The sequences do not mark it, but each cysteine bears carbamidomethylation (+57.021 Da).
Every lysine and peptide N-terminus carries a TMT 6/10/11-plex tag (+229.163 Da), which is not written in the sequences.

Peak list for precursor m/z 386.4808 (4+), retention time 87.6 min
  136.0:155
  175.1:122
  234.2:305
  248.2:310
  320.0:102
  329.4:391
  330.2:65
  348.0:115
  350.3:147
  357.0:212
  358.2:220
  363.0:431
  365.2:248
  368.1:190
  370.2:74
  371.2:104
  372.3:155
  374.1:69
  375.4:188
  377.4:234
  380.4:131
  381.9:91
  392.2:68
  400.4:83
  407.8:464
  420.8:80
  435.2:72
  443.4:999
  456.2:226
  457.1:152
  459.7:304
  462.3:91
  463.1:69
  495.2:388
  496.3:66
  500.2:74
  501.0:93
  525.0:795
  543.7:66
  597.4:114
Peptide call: AGHYAASVIIRR (confidence 99%)
Elemental formula: C66[13C]4H116N21[15N]O17
Monoisotopic mass: 1541.8993 Da
Error: -3.4 ppm
Explained intensity: 48%
Backbone bonds with an ion: 6 of 11
Protein match: Adenosine kinase (Adk, Q64640)
Neutral mass: 1541.894 Da
Labelled peaks: y8(2+) = 443.4, y9(2+) = 525.0, y7(2+) = 407.8, b3 = 495.2, b3(2+) = 248.2, b5(2+) = 365.2, b2 = 358.2, y6(2+) = 372.3, immonium Y = 136.0, y1 = 175.1, b3 isotope = 496.3, a2 = 330.2

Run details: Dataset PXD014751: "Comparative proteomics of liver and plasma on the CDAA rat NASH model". Sample organism: Rattus norvegicus. The proteins had been digested by trypsin. Fragmentation by CID; spectra measured on Orbitrap Fusion Lumos. Fragments were measured at unit resolution, so match them within 0.5 m/z.